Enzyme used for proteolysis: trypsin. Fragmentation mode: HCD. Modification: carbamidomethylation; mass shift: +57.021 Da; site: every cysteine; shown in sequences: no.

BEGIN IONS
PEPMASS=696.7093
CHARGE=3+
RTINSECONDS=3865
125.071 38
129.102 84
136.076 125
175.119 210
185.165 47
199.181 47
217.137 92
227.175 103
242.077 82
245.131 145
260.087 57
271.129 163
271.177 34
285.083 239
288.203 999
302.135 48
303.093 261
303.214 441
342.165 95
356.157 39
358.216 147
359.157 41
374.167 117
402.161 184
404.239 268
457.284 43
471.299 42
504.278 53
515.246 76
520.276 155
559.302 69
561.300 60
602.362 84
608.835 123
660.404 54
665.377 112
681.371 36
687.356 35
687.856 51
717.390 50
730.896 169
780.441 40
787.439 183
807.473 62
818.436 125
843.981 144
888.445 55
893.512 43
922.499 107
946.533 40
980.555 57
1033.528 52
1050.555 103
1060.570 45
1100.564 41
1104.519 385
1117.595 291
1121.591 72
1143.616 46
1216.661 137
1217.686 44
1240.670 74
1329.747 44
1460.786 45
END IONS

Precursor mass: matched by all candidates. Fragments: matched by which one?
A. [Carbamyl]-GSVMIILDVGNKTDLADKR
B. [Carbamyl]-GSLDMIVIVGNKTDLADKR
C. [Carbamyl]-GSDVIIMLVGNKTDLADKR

C, peptide [Carbamyl]-GSDVIIMLVGNKTDLADKR. Matched b and y ions stand at 11 for A, 13 for B and 21 for C.

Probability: 0.99
Interpreted peaks: y1 at 175.119, y2 at 303.214, y5 at 602.362, y6 at 717.390, y7 at 818.436, y8 at 946.533, y9 at 1060.570, y10 at 1117.595, y10(2+) at 559.302, y11 at 1216.661, y11(2+) at 608.835, y12 at 1329.747, y12(2+) at 665.377, y13 at 1460.786, y13(2+) at 730.896, y14(2+) at 787.439, y15(2+) at 843.981, y16(2+) at 893.512, b3 at 303.093, b4 at 402.161, b5 at 515.246, y10-NH3 at 1100.564, b3-H2O at 285.083, a4 at 374.167, internal-II-CO at 199.181, internal-IM-CO at 217.137, internal-II at 227.175, internal-IM at 245.131, internal-SDV at 302.135, internal-IIM at 358.216, internal-VIIM at 457.284, internal-IIML at 471.299